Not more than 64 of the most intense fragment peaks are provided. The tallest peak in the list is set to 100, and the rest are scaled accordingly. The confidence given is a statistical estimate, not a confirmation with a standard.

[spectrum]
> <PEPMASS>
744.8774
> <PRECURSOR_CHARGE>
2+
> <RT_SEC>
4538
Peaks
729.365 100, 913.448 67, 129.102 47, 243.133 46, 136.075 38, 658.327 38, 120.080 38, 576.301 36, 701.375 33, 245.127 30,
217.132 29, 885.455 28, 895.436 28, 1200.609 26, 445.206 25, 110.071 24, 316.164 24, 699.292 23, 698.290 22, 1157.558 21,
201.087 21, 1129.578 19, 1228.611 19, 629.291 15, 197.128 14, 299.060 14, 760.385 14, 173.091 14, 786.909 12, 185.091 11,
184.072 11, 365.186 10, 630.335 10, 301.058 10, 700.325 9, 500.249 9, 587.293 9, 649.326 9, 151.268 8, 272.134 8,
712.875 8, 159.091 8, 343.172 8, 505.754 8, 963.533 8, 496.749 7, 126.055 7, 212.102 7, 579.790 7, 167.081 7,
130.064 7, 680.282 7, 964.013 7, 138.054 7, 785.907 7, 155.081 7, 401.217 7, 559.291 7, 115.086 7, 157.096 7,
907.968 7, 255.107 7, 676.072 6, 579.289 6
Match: DRAPFAAPSPFAEL (confidence 0.99)
Modified residues: none | Elemental formula: C69H101N17O20 | Theoretical neutral mass: 1487.7409 Da | Precursor mass error: -0.4 ppm | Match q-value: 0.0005 | Precursor neutral mass: 1487.740 Da | Stretches of unproven order: D1-R2, P4-F5, P8-S9, E13-L14
Fragment assignments:
ion	m/z
y5	576.30
y7 +PS	760.39
b2 +DR	272.13
b3 +A	343.17
b5 +PF	587.29
b6 +A	658.33
b7 +A	729.37
b7^2+	365.19
b9 +PS	913.45
b10^2+ +P	505.75
b11^2+ +F	579.29
b12 +A	1228.61
y2-18	243.13
b2-17	255.11
b9-18	895.44
b10-18^2+	496.75
a6	630.34
a7	701.38
a9	885.46
a12	1200.61
internal PS-28	157.10
internal PS-18	167.08
internal AE-28	173.09
internal PS	185.09
internal AE	201.09
internal PF-28	217.13
internal PF	245.13
internal APF	316.16
internal PFAE	445.21
internal PSPFA	500.25
internal PSPFAE	629.29
F immonium	120.08
b11^2+ 13C	579.79

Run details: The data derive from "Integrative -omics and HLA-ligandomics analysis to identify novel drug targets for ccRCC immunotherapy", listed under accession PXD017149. The sample was prepared from Homo sapiens. The sample: material: tumor tissue; clinical group: clear cell renal cell carcinoma; extract: HLA class II peptides (Tü39 and L243 immunoprecipitation). A protease was not used on the sample before the peptides were measured. Fragment spectra were generated by HCD and measured on LTQ Orbitrap.